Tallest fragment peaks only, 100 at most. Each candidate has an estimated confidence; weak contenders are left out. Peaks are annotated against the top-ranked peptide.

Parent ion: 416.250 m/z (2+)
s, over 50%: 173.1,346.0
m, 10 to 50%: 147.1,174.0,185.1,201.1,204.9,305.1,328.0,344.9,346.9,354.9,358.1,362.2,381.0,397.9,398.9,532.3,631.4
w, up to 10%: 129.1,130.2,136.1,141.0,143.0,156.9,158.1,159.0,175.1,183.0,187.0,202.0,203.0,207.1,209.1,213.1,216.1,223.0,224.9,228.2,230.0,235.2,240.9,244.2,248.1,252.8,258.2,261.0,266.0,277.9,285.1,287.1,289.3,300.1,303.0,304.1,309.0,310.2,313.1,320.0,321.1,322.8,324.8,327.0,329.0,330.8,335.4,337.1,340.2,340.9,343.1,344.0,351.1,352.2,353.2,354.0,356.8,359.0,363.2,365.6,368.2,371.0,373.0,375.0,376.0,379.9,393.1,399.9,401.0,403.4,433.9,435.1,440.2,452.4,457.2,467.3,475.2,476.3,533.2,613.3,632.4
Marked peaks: 173.1 (a2) | 532.3 (y5) | 201.1 (b2) | 631.4 (y6) | 362.2 (y4) | 147.1 (y1) | 305.1 (y3) | 129.1 (y1-H2O) | 533.2 (y5 isotope) | 632.4 (y6 isotope) | 248.1 (y2) | 613.3 (y6-H2O) | 363.2 (y4 isotope) | 300.1 (b3)
Interpretation: LSVK[Acetyl]GGTK (0.99)
PTMs: acetylation on K4 | Formula: C36H66N10O12 | Bond coverage: 6 of 7 | Observed mass: 830.485 Da

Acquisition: The sample comes from Mus musculus. The experiment used Orbitrap Fusion Lumos as its mass spectrometer. Low-resolution MS/MS; allow 0.5 m/z on fragment masses.